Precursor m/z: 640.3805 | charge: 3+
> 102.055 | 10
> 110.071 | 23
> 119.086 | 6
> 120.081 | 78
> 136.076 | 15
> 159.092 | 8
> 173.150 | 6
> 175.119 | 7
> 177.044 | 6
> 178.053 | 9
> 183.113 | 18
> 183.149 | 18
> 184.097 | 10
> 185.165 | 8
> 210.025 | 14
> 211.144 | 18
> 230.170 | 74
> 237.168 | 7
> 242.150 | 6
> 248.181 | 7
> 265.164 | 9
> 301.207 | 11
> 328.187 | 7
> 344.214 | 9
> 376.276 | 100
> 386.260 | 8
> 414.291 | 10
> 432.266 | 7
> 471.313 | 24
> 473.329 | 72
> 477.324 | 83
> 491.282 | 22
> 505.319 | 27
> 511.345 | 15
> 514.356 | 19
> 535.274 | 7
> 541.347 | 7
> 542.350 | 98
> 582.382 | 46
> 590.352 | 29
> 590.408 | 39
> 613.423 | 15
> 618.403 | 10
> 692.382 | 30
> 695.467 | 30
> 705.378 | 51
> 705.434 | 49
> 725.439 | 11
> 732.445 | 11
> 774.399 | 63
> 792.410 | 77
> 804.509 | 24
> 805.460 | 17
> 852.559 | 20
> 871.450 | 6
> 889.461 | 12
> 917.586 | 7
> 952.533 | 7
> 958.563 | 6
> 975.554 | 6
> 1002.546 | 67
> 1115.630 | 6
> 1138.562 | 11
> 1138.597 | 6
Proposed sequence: [TMT6plex]-NFVDSPIIVDITK[TMT6plex] 99%
Mods: a TMT 6/10/11-plex tag on the N-terminus and a TMT 6/10/11-plex tag on K13; Chemical formula: C83[13C]8H149N17[15N]2O25; Calculated monoisotopic mass: 1918.1181 Da; Mass error: +0.8 ppm; Matched intensity: 54%; Taxon: Homo sapiens; Precursor neutral mass: 1918.120 Da
Peak labels: 120.081 Imm-F | 183.149 PI-CO internal | 211.144 PI internal | 230.170 cleaved tag | 328.187 IVD internal | 344.214 b1+ | 376.276 y1+ | 477.324 y2+ | 491.282 b2+ | 590.352 b3+ | 590.408 y3+ | 705.378 b4+ | 705.434 y4+ | 774.399 b5-H2O+ | 792.410 b5+ | 804.509 y5+ | 871.450 b6-H2O+ | 889.461 b6+ | 917.586 y6+ | 1002.546 b7+ | 1115.630 b8+

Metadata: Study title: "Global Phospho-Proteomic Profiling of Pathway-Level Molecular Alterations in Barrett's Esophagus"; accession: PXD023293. Derived from Homo sapiens. Sample conditions: material: esophageal biopsy; multiplexed: Barrett's esophagus, paired adjacent normal and non-Barrett's control biopsies. Digest: trypsin. The measurements were made on Q Exactive HF-X. Fragments with a clear isotope pattern were recalculated as singly charged ions.